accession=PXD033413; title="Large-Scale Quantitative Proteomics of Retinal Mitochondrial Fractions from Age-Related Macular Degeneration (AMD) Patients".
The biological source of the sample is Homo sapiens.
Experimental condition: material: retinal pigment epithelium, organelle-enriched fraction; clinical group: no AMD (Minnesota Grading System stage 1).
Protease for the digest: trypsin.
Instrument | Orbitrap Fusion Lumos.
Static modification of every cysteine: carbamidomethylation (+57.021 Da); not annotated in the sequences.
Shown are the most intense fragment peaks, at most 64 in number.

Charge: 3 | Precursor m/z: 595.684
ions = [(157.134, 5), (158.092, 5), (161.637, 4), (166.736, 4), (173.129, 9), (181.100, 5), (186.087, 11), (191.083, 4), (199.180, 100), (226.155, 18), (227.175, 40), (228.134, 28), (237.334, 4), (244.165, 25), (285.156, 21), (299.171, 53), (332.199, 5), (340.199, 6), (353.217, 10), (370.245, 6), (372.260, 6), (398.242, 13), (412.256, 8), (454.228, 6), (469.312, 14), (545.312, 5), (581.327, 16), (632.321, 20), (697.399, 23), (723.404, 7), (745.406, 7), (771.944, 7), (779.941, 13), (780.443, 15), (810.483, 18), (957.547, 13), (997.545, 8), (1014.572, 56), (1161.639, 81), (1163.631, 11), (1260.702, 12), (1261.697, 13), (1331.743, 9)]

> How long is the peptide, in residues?
A total of 16 residues.

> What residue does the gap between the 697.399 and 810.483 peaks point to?
The two peaks differ by 113.084; this matches leucine or isoleucine (L/I), residue mass 113.084.

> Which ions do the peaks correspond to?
{"244.165": "y2", "372.260": "y3", "469.312": "y4", "697.399": "y6", "810.483": "y7", "957.547": "y8", "1014.572": "y9", "1161.639": "y10", "581.327": "y10 2+", "1260.702": "y11", "1331.743": "y12", "723.404": "y13 2+", "779.941": "y14 2+", "227.175": "b2", "226.155": "y2-H2O", "997.545": "y9-NH3", "199.180": "a2", "158.092": "NA-CO internal", "186.087": "NA internal", "228.134": "LN internal", "285.156": "NAV internal", "299.171": "LNA internal", "340.199": "NPK internal", "398.242": "LNAV internal", "412.256": "ILNA internal", "780.443": "y14 2+ 13C", "1261.697": "y11 13C"}

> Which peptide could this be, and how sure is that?
IILNAVFGFINNPKPK (confidence 0.99)

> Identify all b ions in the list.
b2.

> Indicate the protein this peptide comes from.
Torsin-1A (TOR1A, O14656), residues 78 to 93.